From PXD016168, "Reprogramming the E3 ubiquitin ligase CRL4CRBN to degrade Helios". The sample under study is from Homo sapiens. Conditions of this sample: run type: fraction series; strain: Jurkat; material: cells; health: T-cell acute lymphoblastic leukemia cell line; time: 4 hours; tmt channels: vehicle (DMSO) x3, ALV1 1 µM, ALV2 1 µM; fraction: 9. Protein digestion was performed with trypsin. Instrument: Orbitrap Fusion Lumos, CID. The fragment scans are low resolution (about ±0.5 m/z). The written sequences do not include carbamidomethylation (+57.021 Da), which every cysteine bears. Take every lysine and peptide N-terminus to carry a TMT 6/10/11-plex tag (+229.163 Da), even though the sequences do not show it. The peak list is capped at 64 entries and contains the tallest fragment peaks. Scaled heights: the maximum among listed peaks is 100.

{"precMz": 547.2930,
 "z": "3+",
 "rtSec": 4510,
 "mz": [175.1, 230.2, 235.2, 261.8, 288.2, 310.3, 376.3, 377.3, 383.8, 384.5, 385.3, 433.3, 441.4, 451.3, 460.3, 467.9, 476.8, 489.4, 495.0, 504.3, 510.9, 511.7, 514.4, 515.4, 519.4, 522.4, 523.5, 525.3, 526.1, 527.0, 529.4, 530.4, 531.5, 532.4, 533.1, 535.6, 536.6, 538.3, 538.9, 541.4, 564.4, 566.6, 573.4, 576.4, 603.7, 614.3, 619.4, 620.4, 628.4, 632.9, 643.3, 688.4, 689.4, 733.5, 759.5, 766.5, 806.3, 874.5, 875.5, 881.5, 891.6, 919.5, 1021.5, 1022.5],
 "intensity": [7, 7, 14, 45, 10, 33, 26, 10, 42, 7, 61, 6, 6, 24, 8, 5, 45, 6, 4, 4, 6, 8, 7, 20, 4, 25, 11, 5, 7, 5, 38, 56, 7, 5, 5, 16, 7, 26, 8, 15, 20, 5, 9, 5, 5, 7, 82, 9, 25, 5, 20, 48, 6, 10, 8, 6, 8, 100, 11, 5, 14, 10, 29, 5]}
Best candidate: TEIDADFPHPLR
ID confidence: firm
Modifications: only the fixed ones
Matched intensity: 61%
Bond coverage: 10 of 11
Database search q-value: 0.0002
Protein match: DNA polymerase kappa (POLK, Q9UBT6)
Position in protein: 494-505
Species: Homo sapiens
Order not shown by the fragments: T1-E2
Fragment matches: 175.1 [y1], 288.2 [y2], 385.3 [y3], 522.4 [y4], 261.8 [y4++], 619.4 [y5], 310.3 [y5++], 766.5 [y6], 383.8 [y6++], 881.5 [y7], 441.4 [y7++], 476.8 [y8++], 460.3 [b2], 573.4 [b3], 688.4 [b4], 759.5 [b5], 874.5 [b6], 1021.5 [b7], 628.4 [b9++], 733.5 [b11++], 504.3 [y4-H2O], 525.3 [y9-H2O++], 541.4 [precursor-H2O+++], 523.5 [y4 iso1], 620.4 [y5 iso1], 689.4 [b4 iso1], 875.5 [b6 iso1], 1022.5 [b7 iso1]